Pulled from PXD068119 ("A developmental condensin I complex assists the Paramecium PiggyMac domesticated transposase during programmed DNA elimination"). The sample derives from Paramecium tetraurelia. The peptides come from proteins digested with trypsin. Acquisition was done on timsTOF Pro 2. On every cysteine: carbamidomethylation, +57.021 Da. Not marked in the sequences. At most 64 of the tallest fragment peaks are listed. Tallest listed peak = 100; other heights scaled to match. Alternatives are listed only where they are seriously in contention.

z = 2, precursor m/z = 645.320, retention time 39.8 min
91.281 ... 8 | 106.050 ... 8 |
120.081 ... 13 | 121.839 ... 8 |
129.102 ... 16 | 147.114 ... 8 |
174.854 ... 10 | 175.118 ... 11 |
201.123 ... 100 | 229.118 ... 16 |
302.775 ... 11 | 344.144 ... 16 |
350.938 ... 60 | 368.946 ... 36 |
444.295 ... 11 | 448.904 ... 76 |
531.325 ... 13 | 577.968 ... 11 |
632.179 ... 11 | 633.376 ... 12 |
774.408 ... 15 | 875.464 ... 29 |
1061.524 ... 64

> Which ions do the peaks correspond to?
175.118  y1
444.295  y4
531.325  y5
774.408  y7
875.464  y8
1061.524  y10
229.118  b2
344.144  b3
201.123  a2

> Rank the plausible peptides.
DIDATNESIGVR [0.99]

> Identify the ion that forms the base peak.
The peak at m/z 201.123 comes from a2, that is, the first 2 residues (DI), charge 1+, minus CO.

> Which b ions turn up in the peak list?
b2 and b3.

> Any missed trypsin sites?
It has none.

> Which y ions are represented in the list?
y1, y4, y5, y7, y8 and y10.